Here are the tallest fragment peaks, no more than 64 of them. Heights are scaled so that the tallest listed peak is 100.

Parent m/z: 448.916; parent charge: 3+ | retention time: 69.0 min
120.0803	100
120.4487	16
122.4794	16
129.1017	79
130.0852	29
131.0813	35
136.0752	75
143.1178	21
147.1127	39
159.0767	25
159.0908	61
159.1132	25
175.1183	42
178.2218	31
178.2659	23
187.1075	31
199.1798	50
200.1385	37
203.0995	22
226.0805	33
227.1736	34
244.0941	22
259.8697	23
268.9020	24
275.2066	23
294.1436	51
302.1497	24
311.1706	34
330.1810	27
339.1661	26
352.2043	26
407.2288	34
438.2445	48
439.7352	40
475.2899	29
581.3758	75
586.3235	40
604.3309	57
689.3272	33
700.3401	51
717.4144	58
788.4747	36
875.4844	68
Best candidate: ENLISALEEAKK
Assignment confidence: 99%
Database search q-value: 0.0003 | From protein: Trifunctional purine biosynthetic protein adenosine-3 (GART, P22102) | Position in protein: 394-405 | Observed mass: 1343.726 Da | Order not fixed by the main ion series: E1-N2, S5-A6, E9-A10
Explained peaks:
ion	m/z
y1-H2O	129.1017
y1-NH3	130.0852
y1	147.1127
b2-H2O	226.0805
b2	244.0941
y2	275.2066
b3-H2O	339.1661
y8++	438.2445
y4	475.2899
y5-H2O	586.3235
y5	604.3309
y6	717.4144
y8	875.4844

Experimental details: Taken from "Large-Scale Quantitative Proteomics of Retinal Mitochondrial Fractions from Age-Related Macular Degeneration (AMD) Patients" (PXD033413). Sampled organism(s): Homo sapiens. Recorded for this sample: material: retinal pigment epithelium, organelle-enriched fraction; clinical group: early AMD (Minnesota Grading System stage 2). Digestion of the proteins employed trypsin. The mass spectrometer used for acquisition was Orbitrap Fusion Lumos.